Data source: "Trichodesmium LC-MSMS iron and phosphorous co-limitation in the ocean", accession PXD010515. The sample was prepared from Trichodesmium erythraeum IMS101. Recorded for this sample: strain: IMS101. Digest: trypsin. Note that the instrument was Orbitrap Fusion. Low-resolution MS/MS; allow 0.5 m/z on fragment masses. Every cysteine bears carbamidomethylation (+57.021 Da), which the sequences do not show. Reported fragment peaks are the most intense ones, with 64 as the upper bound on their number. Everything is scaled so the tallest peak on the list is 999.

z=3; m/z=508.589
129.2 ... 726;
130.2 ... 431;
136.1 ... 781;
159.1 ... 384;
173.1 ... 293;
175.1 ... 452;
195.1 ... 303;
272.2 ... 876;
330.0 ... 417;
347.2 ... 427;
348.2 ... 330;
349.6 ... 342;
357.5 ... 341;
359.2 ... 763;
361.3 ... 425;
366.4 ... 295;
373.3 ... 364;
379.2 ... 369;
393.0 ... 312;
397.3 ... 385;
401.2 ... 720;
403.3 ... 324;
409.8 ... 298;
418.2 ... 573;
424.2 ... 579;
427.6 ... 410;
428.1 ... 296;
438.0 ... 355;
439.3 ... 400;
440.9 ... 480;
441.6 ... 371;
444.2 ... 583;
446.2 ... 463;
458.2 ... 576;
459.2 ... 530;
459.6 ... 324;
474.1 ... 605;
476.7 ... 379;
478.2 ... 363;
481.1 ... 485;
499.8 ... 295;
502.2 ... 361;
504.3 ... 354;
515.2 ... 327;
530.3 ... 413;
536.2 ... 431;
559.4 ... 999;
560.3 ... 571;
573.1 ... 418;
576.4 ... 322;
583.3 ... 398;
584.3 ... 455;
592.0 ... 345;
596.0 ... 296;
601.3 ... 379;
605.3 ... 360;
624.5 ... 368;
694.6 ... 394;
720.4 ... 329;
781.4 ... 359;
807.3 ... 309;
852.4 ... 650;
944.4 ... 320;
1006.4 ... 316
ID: M[Oxidation]FAKDNEITVSPR
Confidence: confident
Next best: none found
Chemical formula: C65H106N18O22S
Cleavages seen: 6 of 12
From protein: Photosystem I reaction center subunit III (Tery_1634, Q115B4)
Taxon: Trichodesmium erythraeum
Measured neutral mass: 1522.745 Da
Peak identities:
129.2 ... 726 <?>;
130.2 ... 431 <?>;
136.1 ... 781 <?>;
159.1 ... 384 <?>;
173.1 ... 293 <?>;
175.1 ... 452 <y1>;
195.1 ... 303 <?>;
272.2 ... 876 <y2>;
330.0 ... 417 <?>;
347.2 ... 427 <?>;
348.2 ... 330 <?>;
349.6 ... 342 <?>;
357.5 ... 341 <?>;
359.2 ... 763 <y3>;
361.3 ... 425 <?>;
366.4 ... 295 <?>;
373.3 ... 364 <?>;
379.2 ... 369 <?>;
393.0 ... 312 <?>;
397.3 ... 385 <?>;
401.2 ... 720 <y7++>;
403.3 ... 324 <?>;
409.8 ... 298 <?>;
418.2 ... 573 <?>;
424.2 ... 579 <?>;
427.6 ... 410 <?>;
428.1 ... 296 <?>;
438.0 ... 355 <?>;
439.3 ... 400 <?>;
440.9 ... 480 <?>;
441.6 ... 371 <?>;
444.2 ... 583 <?>;
446.2 ... 463 <?>;
458.2 ... 576 <y4 or y8++>;
459.2 ... 530 <?>;
459.6 ... 324 <?>;
474.1 ... 605 <?>;
476.7 ... 379 <?>;
478.2 ... 363 <?>;
481.1 ... 485 <?>;
499.8 ... 295 <?>;
502.2 ... 361 <?>;
504.3 ... 354 <?>;
515.2 ... 327 <?>;
530.3 ... 413 <?>;
536.2 ... 431 <?>;
559.4 ... 999 <y5>;
560.3 ... 571 <?>;
573.1 ... 418 <?>;
576.4 ... 322 <?>;
583.3 ... 398 <b10++>;
584.3 ... 455 <?>;
592.0 ... 345 <?>;
596.0 ... 296 <?>;
601.3 ... 379 <?>;
605.3 ... 360 <?>;
624.5 ... 368 <?>;
694.6 ... 394 <?>;
720.4 ... 329 <?>;
781.4 ... 359 <?>;
807.3 ... 309 <?>;
852.4 ... 650 <b7>;
944.4 ... 320 <?>;
1006.4 ... 316 <?>